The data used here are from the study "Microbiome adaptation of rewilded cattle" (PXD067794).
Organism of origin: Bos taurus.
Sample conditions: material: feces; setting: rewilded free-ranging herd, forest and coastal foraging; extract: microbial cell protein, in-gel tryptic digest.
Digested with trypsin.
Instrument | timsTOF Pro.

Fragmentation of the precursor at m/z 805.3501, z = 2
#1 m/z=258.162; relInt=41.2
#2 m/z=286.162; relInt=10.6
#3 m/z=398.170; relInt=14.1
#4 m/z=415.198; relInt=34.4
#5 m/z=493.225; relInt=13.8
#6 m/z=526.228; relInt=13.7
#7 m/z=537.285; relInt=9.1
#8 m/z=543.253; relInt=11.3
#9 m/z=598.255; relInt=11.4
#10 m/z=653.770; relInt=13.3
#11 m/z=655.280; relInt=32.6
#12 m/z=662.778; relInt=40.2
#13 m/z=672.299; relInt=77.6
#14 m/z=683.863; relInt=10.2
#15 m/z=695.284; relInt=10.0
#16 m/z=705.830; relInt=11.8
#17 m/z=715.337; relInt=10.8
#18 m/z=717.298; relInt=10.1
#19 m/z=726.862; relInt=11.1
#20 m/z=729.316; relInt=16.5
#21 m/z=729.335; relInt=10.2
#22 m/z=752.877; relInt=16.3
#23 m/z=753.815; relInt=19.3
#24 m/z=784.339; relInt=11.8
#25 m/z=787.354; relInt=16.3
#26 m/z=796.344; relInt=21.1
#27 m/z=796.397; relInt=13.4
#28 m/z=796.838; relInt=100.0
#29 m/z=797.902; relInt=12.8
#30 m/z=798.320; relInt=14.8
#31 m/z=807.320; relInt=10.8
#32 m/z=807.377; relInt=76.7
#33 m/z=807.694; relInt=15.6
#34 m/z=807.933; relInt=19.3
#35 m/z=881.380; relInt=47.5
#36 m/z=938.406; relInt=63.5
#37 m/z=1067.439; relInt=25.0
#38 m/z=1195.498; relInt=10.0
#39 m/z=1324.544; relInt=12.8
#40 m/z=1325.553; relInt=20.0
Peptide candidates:
1. WVEQEGPEYW[Oxidation]DR (70%)
Measured neutral mass: 1608.686 Da
Ion assignments: a2 at 258.162, b3 at 415.198, b4-NH3 at 526.228, b4 at 543.253, y9^2 at 598.255, y10-H2O^2 at 653.770, y4 at 655.280, y10^2 at 662.778, b5 at 672.299, b6 at 729.316, y5 at 784.339, p-H2O^2 at 796.344, p-NH3^2 at 796.838, y6 at 881.380, y7 at 938.406, y8 at 1067.439, y9 at 1195.498, y10 at 1324.544, y10 isotope at 1325.553